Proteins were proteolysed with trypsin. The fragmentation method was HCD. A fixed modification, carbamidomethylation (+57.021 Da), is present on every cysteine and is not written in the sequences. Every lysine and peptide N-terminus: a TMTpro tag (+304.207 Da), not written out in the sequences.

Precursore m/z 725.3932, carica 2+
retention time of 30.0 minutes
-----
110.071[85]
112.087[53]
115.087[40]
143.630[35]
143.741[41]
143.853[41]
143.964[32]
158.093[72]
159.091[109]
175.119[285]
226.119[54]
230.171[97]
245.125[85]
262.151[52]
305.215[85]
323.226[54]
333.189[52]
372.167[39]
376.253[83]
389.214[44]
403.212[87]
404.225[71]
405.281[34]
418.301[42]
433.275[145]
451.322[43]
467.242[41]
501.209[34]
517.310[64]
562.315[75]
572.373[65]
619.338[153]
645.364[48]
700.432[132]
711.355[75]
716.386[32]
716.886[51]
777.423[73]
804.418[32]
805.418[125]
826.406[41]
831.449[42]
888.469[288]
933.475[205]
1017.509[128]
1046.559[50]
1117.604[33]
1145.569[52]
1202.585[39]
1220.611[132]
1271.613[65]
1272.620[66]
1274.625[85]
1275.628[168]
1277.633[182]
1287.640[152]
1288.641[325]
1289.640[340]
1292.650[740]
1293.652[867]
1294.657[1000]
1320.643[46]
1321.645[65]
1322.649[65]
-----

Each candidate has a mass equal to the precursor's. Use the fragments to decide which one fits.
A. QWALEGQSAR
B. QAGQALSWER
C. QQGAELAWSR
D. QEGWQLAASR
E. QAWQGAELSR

It is D, QEGWQLAASR.

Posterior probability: 99%
Ion assignments:
112.087 → imm(R-NH3)
158.093 → y1-NH3
159.091 → imm(W)
175.119 → y1
245.125 → y2-NH3
262.151 → y2
305.215 → intact tag
333.189 → y3
372.167 → GWQ internal
404.225 → y4
405.281 → a1
433.275 → b1
501.209 → EGWQ internal
517.310 → y5
562.315 → b2
619.338 → b3
645.364 → y6
716.386 → parent-H2O^2+
716.886 → parent-NH3^2+
777.423 → a4
805.418 → b4
831.449 → y7
888.469 → y8
933.475 → b5
1017.509 → y9
1046.559 → b6
1117.604 → b7